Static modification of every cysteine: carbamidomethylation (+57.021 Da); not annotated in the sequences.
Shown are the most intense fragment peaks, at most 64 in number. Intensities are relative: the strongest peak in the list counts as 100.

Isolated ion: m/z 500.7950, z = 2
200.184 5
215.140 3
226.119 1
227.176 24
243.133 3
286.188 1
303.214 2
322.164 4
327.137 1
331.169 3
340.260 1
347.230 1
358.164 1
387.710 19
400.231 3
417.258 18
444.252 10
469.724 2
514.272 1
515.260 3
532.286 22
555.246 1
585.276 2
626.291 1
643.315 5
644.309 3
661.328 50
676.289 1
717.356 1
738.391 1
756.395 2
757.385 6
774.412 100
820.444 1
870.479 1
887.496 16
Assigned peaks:
ion	m/z
int(LE-CO)	215.14
b2	227.18
int(LE)	243.13
y2-NH3	286.19
y2	303.21
y5-H2O(2+)	322.16
y5(2+)	331.17
b3	340.26
int(LED)	358.16
y6(2+)	387.71
y3-NH3	400.23
y3	417.26
y7(2+)	444.25
y4-H2O	514.27
y4-NH3	515.26
y4	532.29
y5-H2O	643.32
y5	661.33
y6-H2O	756.40
y6-NH3	757.39
y6	774.41
y7	887.50
Call: LLLEDNKR (confident, 99%)
Molecular formula: C43H77N13O14 | Calculated monoisotopic mass: 999.5713 Da | Share of listed intensity explained: 92% | Source protein: Basic juvenile hormone-suppressible protein 1 (LOC113509921, A0A6J1WF64) | Position in protein: 339-346 | Protein's organism: Galleria mellonella | Precursor neutral mass: 999.575 Da | Order not shown by the fragments: K7-R8

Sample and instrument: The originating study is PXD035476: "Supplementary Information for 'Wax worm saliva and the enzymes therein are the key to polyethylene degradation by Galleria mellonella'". This sample is of Galleria mellonella origin. Saliva diluted in Tris-Cl/NaCl/DTT/glycerol buffer; tryptic peptides separated on Easy-nLC 1000 with PepMap C18 (15 cm), 60 min gradient; Q Exactive HF, data-dependent top-15 HCD, positive mode; Sequest/Proteome Discoverer search. Experimental condition: material: saliva; time: larva; medium: beeswax. Enzymatic digestion was performed using trypsin. Instrument = Q Exactive HF.